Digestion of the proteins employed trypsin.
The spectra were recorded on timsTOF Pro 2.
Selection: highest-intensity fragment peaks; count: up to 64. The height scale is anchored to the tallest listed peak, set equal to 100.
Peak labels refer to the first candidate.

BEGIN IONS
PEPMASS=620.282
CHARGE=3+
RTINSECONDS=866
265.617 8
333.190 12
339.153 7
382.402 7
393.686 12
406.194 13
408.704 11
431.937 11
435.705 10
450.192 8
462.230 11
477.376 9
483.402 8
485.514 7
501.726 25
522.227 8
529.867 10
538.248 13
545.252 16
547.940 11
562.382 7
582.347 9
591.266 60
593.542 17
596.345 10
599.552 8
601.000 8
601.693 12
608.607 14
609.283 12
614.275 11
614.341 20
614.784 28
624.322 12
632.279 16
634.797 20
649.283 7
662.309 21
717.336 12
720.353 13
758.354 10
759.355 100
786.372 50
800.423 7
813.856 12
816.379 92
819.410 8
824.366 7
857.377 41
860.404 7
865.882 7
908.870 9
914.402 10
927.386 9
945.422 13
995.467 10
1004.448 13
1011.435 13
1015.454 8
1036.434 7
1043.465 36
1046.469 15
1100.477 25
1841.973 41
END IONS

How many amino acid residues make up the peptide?
Number of residues: 19.

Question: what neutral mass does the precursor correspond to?
1857.824 Da = 3 × (m/z − 1.00728).

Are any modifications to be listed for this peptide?
No.

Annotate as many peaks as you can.
| m/z | ion |
|---|---|
| 333.19 | y3 |
| 462.23 | y4 |
| 591.27 | y5 |
| 662.31 | y6 |
| 759.36 | y7 |
| 816.38 | y8 |
| 408.70 | y8^2 |
| 945.42 | y9 |
| 501.73 | y10^2 |
| 614.28 | y13^2 |
| 865.88 | y18^2 |
| 545.25 | b5 |
| 632.28 | b6 |
| 786.37 | b8 |
| 393.69 | b8^2 |
| 1043.47 | b11 |
| 522.23 | b11^2 |
| 1100.48 | b12 |
| 634.80 | b14^2 |
| 649.28 | y14-NH3^2 |
| 857.38 | y18-NH3^2 |

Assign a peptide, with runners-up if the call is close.
KEEASSPGAGEGPAEEGTR 99%

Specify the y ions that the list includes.
y3, y4, y5, y6, y7, y8, y9, y10, y13 and y18.